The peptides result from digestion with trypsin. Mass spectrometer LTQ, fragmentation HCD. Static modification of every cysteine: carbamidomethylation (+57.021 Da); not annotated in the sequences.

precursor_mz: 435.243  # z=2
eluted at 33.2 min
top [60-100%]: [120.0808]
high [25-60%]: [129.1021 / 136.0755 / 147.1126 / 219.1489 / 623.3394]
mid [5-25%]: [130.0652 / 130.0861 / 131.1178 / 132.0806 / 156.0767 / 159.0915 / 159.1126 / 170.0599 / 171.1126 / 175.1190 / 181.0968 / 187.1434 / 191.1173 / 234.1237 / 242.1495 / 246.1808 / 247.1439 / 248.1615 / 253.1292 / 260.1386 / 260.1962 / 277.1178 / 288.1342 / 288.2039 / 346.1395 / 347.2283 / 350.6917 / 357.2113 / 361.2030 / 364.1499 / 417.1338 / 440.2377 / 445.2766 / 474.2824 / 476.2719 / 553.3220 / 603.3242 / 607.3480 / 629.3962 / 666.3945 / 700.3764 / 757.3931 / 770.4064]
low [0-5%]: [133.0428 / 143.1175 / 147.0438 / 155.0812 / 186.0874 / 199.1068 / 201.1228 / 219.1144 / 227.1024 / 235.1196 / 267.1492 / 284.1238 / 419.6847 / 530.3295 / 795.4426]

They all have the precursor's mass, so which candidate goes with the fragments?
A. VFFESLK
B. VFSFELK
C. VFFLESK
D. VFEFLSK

Select A (VFFESLK).

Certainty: firm
Annotated peaks: 120.08 (Imm-F), 219.15 (a2+), 623.34 (y5+), 147.11 (y1+), 129.10 (y1-H2O+), 770.41 (y6+), 130.09 (y1-NH3+), 347.23 (y3+), 247.14 (b2+), 260.20 (y2+), 364.15 (int FES), 476.27 (y4+), 346.14 (int FES-H2O)